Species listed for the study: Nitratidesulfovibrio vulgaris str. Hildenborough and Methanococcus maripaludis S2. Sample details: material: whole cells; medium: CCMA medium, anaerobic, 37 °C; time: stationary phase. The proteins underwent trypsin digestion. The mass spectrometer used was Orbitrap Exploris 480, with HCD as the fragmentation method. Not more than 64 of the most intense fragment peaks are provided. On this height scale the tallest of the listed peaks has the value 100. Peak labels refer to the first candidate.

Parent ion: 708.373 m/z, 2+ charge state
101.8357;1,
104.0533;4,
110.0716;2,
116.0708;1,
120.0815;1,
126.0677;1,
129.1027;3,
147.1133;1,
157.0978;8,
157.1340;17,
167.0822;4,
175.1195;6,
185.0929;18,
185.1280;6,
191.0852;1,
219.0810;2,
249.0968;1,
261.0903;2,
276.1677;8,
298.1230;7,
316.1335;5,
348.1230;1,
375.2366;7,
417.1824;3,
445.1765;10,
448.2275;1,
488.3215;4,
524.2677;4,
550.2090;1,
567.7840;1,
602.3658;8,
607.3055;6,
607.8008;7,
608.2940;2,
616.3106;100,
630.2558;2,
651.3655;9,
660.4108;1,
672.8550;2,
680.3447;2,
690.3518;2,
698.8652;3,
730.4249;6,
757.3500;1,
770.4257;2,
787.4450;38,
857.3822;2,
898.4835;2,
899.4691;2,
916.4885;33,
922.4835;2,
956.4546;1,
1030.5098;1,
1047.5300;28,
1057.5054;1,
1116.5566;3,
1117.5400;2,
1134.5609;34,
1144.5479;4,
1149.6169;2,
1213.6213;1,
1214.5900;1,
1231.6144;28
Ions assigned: 104.0533 = immonium M, 157.0978 = internal PS-CO, 157.1340 = a2, 167.0822 = internal PS-H2O, 175.1195 = y1, 185.0929 = internal PS, 185.1280 = b2, 191.0852 = internal SM-CO, 219.0810 = internal SM, 261.0903 = internal ME, 276.1677 = y2, 298.1230 = internal PSM-H2O, 316.1335 = internal PSM, 348.1230 = internal SME, 375.2366 = y3, 445.1765 = internal PSME, 488.3215 = y4, 524.2677 = y9²⁺, 567.7840 = y10²⁺, 602.3658 = y5, 607.3055 = y11-H2O²⁺, 607.8008 = y11-NH3²⁺, 616.3106 = y11²⁺, 630.2558 = internal PSMEGQ, 672.8550 = y12²⁺, 730.4249 = y6, 770.4257 = y7-NH3, 787.4450 = y7, 898.4835 = y8-H2O, 899.4691 = y8-NH3, 916.4885 = y8, 1030.5098 = y9-NH3, 1047.5300 = y9, 1116.5566 = y10-H2O, 1117.5400 = y10-NH3, 1134.5609 = y10, 1214.5900 = y11-NH3, 1231.6144 = y11
Top candidate: ALPSMEGQNLVTR
Assignment confidence: confident
Other candidates: none in contention
Elemental formula: C59H102N18O20S; Theoretical neutral mass: 1414.7238 Da; Residues the ladder does not order: none